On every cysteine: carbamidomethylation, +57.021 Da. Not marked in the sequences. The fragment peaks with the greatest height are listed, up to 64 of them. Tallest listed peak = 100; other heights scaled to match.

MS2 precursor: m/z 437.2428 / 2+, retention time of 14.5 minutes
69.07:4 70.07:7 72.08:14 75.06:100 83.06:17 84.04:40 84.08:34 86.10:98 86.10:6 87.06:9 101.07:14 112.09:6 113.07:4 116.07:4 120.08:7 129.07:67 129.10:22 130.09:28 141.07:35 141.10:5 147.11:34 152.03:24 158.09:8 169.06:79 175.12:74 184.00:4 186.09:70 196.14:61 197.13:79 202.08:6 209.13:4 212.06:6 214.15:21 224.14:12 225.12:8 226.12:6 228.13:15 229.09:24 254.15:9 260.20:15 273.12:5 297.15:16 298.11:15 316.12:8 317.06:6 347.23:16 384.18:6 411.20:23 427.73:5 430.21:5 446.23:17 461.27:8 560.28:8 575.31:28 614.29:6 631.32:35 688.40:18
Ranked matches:
1. GQINNSIK: 99%
Modifications: none
Calculated mass: 872.4716 Da
Error: -0.6 ppm
Explained intensity: 42%
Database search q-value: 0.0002
Protein: Serpin B5 (SERPINB5, P36952)
Protein positions: 130-137
Organism: Homo sapiens
Identified fragments: immonium Q-NH3 (84.04), immonium K-NH3 (84.08), immonium L/I (86.10), immonium N (87.06), immonium Q (101.07), y1-H2O (129.10), y1-NH3 (130.09), y1 (147.11), a2 (158.09), b2-NH3 (169.06), b2 (186.09), y2 (260.20), internal NNS-H2O (298.11), internal NNS (316.12), y3 (347.23), y4 (461.27), y5 (575.31), b6 (614.29), y6 (688.40)

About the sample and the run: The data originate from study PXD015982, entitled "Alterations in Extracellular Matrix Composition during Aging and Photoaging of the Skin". The material is from Homo sapiens. The sample: material: skin, forearm (sun-exposed); extract: cellular fraction (NaCl/CHAPS). Proteolytic enzyme: trypsin. The instrument used was LTQ Orbitrap Velos.